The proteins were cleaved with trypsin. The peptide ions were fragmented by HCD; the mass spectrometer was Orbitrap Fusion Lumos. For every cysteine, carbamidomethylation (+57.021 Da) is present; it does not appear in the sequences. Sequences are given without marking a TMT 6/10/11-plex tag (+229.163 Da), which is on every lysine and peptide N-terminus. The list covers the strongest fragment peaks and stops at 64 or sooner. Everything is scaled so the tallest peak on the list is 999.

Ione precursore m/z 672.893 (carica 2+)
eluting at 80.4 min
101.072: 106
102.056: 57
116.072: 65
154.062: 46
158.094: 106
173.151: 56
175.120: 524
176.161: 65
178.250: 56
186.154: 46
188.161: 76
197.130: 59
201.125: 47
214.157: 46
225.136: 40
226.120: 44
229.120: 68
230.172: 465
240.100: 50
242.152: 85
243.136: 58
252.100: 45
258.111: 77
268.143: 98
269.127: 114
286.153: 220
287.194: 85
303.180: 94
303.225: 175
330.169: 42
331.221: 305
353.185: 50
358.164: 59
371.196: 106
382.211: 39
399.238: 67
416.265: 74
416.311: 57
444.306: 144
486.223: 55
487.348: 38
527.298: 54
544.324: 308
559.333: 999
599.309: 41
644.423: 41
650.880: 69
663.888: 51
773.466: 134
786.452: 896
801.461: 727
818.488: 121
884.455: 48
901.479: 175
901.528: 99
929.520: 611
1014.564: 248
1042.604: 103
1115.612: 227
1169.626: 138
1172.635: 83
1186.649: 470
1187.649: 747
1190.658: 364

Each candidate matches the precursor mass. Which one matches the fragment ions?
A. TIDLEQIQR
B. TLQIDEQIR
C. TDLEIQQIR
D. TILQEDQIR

Option A, TIDLEQIQR. Matching b and y ions: 13 for A, 7 for B, 9 for C and 7 for D.

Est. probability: 99%
Marked peaks: 101.072: immonium Q, 102.056: immonium E, 158.094: y(1)-NH3, 175.120: y(1), 201.125: int ID-CO, 214.157: int QI-CO, 229.120: int ID, 230.172: whole tag, 240.100: int EQ-H2O, 242.152: int QI, 243.136: int LE, 258.111: int EQ, 286.153: y(2)-NH3, 303.180: y(2), 303.225: a(1), 331.221: b(1), 353.185: int LEQ-H2O, 358.164: int DLE, 371.196: int LEQ, 399.238: y(3)-NH3, 416.265: y(3), 416.311: a(2), 444.306: b(2), 486.223: int DLEQ, 527.298: y(4)-NH3, 544.324: y(4), 559.333: b(3), 663.888: precursor-H2O²⁺, 773.466: a(5), 786.452: y(6), 801.461: b(5), 884.455: y(7)-NH3, 901.479: y(7), 901.528: a(6), 929.520: b(6), 1014.564: y(8), 1042.604: b(7)